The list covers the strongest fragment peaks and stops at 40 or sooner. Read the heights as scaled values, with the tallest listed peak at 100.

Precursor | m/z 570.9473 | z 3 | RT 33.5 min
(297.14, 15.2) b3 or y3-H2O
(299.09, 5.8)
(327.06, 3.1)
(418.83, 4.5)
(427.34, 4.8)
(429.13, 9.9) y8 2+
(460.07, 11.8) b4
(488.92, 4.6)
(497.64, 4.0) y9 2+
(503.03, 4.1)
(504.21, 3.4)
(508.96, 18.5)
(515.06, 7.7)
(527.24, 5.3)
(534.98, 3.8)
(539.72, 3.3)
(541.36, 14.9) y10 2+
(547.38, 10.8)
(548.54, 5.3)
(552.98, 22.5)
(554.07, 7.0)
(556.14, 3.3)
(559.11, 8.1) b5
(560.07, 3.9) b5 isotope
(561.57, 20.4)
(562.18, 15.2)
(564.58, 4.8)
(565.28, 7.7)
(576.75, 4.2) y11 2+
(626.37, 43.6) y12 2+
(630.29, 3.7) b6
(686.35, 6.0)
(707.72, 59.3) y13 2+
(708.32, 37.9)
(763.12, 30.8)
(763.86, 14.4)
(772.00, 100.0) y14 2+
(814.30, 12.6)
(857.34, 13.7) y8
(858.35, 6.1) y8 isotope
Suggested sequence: (+26.02)-AAQYVASHPGEVC(+57.02)PAK
Match probability: 0.40

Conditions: Taxonomy: Escherichia coli. Recorded for this sample: method: C18 nanoLC, Orbitrap Fusion Lumos, positive mode, DDA CID. The proteins had been digested by trypsin. The fragments were produced by CID. Fragments were measured at unit resolution, so match them within 0.5 m/z.